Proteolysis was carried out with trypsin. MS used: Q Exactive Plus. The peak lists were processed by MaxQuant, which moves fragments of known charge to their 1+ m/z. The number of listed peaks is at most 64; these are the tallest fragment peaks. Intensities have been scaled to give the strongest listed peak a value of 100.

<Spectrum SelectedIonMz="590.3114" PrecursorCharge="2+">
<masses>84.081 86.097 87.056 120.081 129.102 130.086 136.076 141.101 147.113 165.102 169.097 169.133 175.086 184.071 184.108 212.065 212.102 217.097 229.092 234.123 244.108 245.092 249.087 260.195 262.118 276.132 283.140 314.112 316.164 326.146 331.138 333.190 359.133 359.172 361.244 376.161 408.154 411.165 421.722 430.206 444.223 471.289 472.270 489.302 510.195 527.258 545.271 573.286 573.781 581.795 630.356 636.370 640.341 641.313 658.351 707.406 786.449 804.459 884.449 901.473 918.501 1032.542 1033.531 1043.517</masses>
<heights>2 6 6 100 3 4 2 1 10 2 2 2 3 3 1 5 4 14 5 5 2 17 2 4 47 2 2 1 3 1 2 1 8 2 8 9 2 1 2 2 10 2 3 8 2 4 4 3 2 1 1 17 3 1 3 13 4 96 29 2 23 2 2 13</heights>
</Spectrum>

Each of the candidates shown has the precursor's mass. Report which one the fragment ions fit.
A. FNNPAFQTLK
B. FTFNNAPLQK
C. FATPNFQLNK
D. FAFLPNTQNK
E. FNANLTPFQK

A.

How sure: near certain
Marked peaks:
imm K-NH3	84.081
imm L/I	86.097
imm N	87.056
imm F	120.081
y1-H2O	129.102
y1-NH3	130.086
internal PA-CO	141.101
y1	147.113
internal PA	169.097
internal NP-CO	184.108
internal NP	212.102
internal NN	229.092
a2	234.123
b2-H2O	244.108
b2-NH3	245.092
y2	260.195
b2	262.118
internal FQ	276.132
internal NPA	283.140
internal PAF	316.164
internal NNP	326.146
b3-NH3	359.133
y3	361.244
b3	376.161
internal NPAF	430.206
internal PAFQ	444.223
y4-H2O	471.289
y4	489.302
internal PAFQT	545.271
precursor-NH3^2	581.795
y5	636.370
internal PAFQTL	658.351
y6	707.406
y7-H2O	786.449
y7	804.459
y8-NH3	901.473
y8	918.501
y9	1032.542